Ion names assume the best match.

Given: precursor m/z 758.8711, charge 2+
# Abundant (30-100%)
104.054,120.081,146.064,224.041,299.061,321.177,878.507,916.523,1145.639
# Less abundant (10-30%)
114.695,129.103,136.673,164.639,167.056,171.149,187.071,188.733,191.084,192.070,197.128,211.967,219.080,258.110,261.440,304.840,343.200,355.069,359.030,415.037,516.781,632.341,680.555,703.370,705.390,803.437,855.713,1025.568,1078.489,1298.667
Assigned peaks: 321.177 [y3 +SSK], 878.507 [y8], 1025.568 [y9 +F], 1298.667 [y12 +DGT], 219.080 [b2 +MS], 129.103 [y1-H2O], 191.084 [a2], 104.054 [immonium M], 120.081 [immonium F]
Putative peptide: MSDGTFPTLFVSSK
Certainty: 90%
Monoisotopic mass: 1515.7279 Da | Mass error: -0.2 ppm | Explained intensity: 32% | Backbone bonds with an ion: 4 of 13 | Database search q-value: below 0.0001 | From protein: ATP-dependent DNA helicase RecQ (recQ, O34748) | Order not fixed by the main ion series: M1-S2, D3-T5, P7-V11, S12-K14

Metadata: The biological source of the sample is Bacillus subtilis subsp. subtilis str. 168. The peptides result from digestion with trypsin. The mass spectrometer was Q Exactive.